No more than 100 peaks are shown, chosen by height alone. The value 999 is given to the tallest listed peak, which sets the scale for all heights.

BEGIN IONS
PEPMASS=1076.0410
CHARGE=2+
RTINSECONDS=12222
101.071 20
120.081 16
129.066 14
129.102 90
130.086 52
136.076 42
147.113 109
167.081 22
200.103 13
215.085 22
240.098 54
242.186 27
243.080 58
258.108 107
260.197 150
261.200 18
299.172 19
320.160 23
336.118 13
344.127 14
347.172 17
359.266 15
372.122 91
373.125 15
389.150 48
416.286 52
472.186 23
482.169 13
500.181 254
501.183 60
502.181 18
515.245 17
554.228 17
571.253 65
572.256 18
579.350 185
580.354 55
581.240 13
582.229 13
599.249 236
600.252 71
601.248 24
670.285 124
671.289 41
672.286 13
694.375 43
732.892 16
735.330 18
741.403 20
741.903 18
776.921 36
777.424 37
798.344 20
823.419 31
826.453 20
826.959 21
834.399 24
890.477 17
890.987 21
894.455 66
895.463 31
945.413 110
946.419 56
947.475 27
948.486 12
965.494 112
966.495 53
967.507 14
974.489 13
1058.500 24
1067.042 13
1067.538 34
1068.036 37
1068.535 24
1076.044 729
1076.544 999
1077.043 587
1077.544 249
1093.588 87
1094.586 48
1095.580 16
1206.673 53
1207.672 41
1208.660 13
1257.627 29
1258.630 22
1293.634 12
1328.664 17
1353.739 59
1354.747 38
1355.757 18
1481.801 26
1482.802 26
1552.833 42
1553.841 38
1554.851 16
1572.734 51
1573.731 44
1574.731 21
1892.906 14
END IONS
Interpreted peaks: 101.071 immonium Q, 120.081 immonium F, 129.102 y(1)-H2O, 130.086 y(1)-NH3, 136.076 immonium Y, 147.113 y(1), 200.103 internal-AQ, 215.085 a(2), 240.098 internal-EQ-H2O, 242.186 y(2)-H2O, 243.080 b(2), 258.108 internal-EQ, 260.197 y(2), 261.200 y(2) iso1, 299.172 internal-QVA, 320.160 internal-YGV, 336.118 internal-DYG, 344.127 a(3), 347.172 internal-AQF, 359.266 y(3), 372.122 b(3), 373.125 b(3) iso1, 389.150 internal-MEQ, 416.286 y(4), 472.186 a(4), 482.169 b(4)-H2O, 500.181 b(4), 501.183 b(4) iso1, 571.253 a(5), 572.256 a(5) iso1, 579.350 y(5), 580.354 y(5) iso1, 581.240 b(5)-H2O, 599.249 b(5), 600.252 b(5) iso1, 670.285 b(6), 671.289 b(6) iso1, 694.375 y(6), 732.892 y(13)-NH3^2, 741.403 y(13)^2, 741.903 y(13)^2 iso1, 776.921 y(14)^2, 777.424 y(14)^2 iso1, 798.344 b(7), 823.419 y(7), 826.453 y(15)^2, 826.959 y(15)^2 iso1, 890.477 y(16)^2, 894.455 y(8), 895.463 y(8) iso1, 945.413 b(8), 946.419 b(8) iso1, 947.475 y(9)-H2O, 948.486 y(9)-H2O iso1, 965.494 y(9), 966.495 y(9) iso1, 967.507 y(9) iso2, 1058.500 b(9), 1067.042 prec-H2O^2, 1067.538 prec-NH3^2, 1068.036 prec-NH3^2 iso1, 1068.535 prec-NH3^2 iso2, 1076.044 prec^2, 1076.544 prec^2 iso1, 1077.043 prec^2 iso2, 1077.544 prec^2 iso3, 1093.588 y(10), 1094.586 y(10) iso1, 1095.580 y(10) iso2, 1206.673 y(11), 1207.672 y(11) iso1, 1257.627 b(11), 1258.630 b(11) iso1, 1328.664 b(12), 1353.739 y(12), 1354.747 y(12) iso1, 1355.757 y(12) iso2, 1481.801 y(13), 1482.802 y(13) iso1, 1552.833 y(14), 1553.841 y(14) iso1, 1554.851 y(14) iso2, 1572.734 b(14), 1573.731 b(14) iso1, 1574.731 b(14) iso2
Match: [-17.0265]-QMEQVAQFLKAAEDYGVIK
P(correct): 99%
Lower-ranked matches: none in contention
Calculated monoisotopic mass: 2150.0718 Da; Error: -2.0 ppm; Intensity explained: 96%; Cleavages seen: 17 of 18; Protein match: Transgelin (TAGLN, Q01995); Organism: Homo sapiens; Precursor neutral mass: 2150.067 Da

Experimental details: Sampled organism(s): Homo sapiens. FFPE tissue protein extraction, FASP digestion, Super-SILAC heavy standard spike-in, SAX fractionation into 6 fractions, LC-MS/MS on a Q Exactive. Recorded for this sample: material: prostate tissue, FFPE radical prostatectomy; method: Super-SILAC spike-in standard, Q Exactive; extract: whole cell protein extract, FASP digest, SAX fractionation. The peptides come from proteins digested with trypsin. The fragments were produced by HCD.